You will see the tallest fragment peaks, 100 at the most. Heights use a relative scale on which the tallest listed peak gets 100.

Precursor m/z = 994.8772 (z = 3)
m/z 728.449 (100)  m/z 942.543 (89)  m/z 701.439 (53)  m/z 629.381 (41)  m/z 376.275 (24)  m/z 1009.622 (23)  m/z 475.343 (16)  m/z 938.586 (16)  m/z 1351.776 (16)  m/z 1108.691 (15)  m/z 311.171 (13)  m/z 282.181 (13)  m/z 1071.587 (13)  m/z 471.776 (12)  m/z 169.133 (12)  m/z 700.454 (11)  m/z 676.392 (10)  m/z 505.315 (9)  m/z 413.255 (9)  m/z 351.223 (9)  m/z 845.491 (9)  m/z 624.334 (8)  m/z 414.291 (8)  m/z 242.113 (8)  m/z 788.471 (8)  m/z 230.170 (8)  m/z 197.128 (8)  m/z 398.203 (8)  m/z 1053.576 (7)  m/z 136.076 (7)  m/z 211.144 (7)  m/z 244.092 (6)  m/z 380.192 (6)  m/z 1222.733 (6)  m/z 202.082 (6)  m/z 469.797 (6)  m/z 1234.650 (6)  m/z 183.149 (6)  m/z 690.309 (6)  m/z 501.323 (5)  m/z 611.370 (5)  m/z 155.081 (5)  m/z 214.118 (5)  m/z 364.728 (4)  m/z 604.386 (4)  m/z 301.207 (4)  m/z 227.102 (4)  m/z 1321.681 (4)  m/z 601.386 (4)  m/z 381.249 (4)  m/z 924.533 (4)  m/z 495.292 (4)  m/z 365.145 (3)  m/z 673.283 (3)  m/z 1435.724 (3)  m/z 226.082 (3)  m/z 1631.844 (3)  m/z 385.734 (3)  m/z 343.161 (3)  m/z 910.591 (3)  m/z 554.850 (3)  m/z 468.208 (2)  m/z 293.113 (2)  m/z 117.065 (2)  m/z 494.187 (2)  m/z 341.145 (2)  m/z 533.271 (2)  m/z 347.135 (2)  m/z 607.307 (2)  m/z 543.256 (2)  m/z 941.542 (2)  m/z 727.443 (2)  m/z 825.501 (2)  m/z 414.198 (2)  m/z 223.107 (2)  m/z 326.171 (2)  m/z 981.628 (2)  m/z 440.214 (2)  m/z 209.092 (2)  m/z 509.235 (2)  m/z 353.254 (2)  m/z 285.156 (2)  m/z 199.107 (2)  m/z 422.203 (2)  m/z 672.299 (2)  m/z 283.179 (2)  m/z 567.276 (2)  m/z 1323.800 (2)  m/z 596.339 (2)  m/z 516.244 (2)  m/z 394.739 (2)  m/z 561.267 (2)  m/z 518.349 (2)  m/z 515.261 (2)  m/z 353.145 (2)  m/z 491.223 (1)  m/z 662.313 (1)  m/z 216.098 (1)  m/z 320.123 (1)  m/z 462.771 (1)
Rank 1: (+229.16)-AISQVPLAVNEPVNSYEPGSPEVK(+229.16), secure
Modifications: a TMT 6/10/11-plex tag on the N-terminus and a TMT 6/10/11-plex tag on K24 | Calculated monoisotopic mass: 2981.6115 Da | Precursor mass error: -0.6 ppm | Intensity explained: 89% | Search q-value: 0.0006 | Protein: L-glutamate gamma-semialdehyde dehydrogenase (pruA, A0A1Z3W2Z1) | Protein positions: 4-27 | Neutral mass: 2981.610 Da | Order not shown by the fragments: P12-V13
Annotated peaks: 728.449: b5, 942.543: y7, 701.439: y4, 629.381: b4, 376.275: y1, 1009.622: b8, 475.343: y2, 938.586: b7, 1351.776: b11, 1108.691: b9, 311.171: PVN internal, 282.181: PLA internal, 1071.587: y8, 471.776: y7(2+), 169.133: VP-CO internal, 700.454: a5, 351.223: y4(2+), 845.491: y6, 624.334: PLAVNE internal, 414.291: b2, 242.113: PGS internal, 788.471: y5, 230.170: tag ion, 197.128: VP internal, 398.203: PVNS internal, 1053.576: y8-H2O, 136.076: imm(Y), 211.144: PL internal, 244.092: NE internal, 1222.733: b10, 202.082: NS internal, 1234.650: y9, 183.149: PL-CO internal, 690.309: PVNSYE internal, 501.323: b3, 611.370: b4-H2O, 155.081: PG internal, 214.118: VN internal, 604.386: y3, 301.207: b1, 227.102: EP internal, 1321.681: y10, 601.386: a4, 381.249: VPLA internal, 924.533: y7-H2O, 495.292: PLAVN internal, 365.145: NSY internal, 1435.724: y11, 226.082: NE-H2O internal, 1631.844: y13, 385.734: y5-H2O(2+), 343.161: VNE internal, 910.591: a7, 468.208: PGSPE internal, 293.113: YE internal, 494.187: NSYE internal, 341.145: NEP internal, 347.135: NSY-H2O internal, 825.501: b6, 414.198: AVNE internal, 326.171: EPV internal, 981.628: a8, 440.214: VNEP internal, 209.092: EP-H2O internal, 285.156: AVN internal, 199.107: EP-CO internal, 567.276: PGSPEV internal, 394.739: y5(2+), 561.267: PVNSY internal, 216.098: SQ internal, 462.771: y7-H2O(2+)

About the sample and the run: Sample origin: Chryseobacterium sp. P567. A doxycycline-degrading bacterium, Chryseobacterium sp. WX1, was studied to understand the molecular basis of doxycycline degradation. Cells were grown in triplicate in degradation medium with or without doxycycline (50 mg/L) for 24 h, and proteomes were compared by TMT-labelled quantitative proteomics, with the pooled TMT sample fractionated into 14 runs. The protease here was trypsin. Note that the data were acquired on Orbitrap Exploris 480 with HCD fragmentation.